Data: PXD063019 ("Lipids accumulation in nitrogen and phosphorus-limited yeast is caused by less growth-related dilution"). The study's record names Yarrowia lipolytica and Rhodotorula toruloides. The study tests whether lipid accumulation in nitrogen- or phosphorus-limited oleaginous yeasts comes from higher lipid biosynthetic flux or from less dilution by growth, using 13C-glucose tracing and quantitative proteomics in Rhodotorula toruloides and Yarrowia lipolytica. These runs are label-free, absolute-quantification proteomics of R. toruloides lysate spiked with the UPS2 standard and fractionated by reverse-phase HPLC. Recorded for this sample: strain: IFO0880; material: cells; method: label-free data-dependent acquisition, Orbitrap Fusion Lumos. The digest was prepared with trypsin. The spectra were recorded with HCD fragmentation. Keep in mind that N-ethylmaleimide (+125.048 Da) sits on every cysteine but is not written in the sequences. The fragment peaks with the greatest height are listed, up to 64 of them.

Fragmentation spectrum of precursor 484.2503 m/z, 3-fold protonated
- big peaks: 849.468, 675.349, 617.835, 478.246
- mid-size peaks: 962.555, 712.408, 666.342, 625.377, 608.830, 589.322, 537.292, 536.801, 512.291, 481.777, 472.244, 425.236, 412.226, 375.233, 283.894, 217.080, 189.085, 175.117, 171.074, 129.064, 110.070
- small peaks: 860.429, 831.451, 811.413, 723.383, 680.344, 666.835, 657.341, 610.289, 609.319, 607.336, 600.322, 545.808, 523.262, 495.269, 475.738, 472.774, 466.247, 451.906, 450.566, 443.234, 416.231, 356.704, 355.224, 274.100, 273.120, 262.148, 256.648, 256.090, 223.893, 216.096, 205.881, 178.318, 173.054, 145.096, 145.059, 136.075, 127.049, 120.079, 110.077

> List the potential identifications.
1. TDGSQIHSLHLSR 0.99

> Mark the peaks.
110.07 → H immonium
127.05 → GS-H2O internal
145.06 → GS internal
173.05 → DG internal
175.12 → y1
189.09 → a2
216.10 → SQ internal
217.08 → b2
256.09 → b3-H2O
256.65 → y4^2
262.15 → y2
273.12 → GSQ internal
274.10 → b3
356.70 → y6^2
375.23 → y3
412.23 → y11^3
416.23 → y7-H2O^2
425.24 → y7^2
450.57 → y12^3
472.77 → y8-H2O^2
478.25 → parent-H2O^3
481.78 → y8^2
495.27 → y4-NH3
512.29 → y4
536.80 → y9-H2O^2
537.29 → y9-NH3^2
545.81 → y9^2
589.32 → y10^2
608.83 → y11-H2O^2
609.32 → y11-NH3^2
617.84 → y11^2
625.38 → y5
666.34 → y12-H2O^2
666.84 → y12-NH3^2
675.35 → y12^2
712.41 → y6
831.45 → y7-H2O
849.47 → y7
962.56 → y8